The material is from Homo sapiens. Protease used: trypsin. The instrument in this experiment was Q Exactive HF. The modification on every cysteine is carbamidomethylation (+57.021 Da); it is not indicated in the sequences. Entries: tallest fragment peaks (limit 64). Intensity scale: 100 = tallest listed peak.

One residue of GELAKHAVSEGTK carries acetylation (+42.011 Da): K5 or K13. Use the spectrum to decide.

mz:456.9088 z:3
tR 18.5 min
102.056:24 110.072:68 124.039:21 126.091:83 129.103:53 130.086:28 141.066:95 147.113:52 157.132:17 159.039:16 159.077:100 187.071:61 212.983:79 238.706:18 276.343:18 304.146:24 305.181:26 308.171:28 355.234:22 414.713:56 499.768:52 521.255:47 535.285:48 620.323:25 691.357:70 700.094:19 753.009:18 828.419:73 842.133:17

Ion(s) y8++ at 414.713, y7+ at 691.357 and y8+ at 828.419: match for K5, no match for K13. The modification sits at K5, so the peptide is GELAK(ac)HAVSEGTK.

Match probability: 99%
Labelled peaks: 147.113 y1+ +K | 305.181 y3+ +GT | 521.255 y5+ +SE | 620.323 y6+ +V | 691.357 y7+ +A | 828.419 y8+ +H | 414.713 y8++ | 499.768 y9++ +K(ac) | 535.285 y10++ +A | 187.071 b2+ +GE | 129.103 y1-H2O+ | 130.086 y1-NH3+ | 159.077 a2+ | 308.171 internal-K(ac)H | 355.234 internal-LAK(ac) | 102.056 imm E | 110.072 imm H | 126.091 imm K(ac)-NH3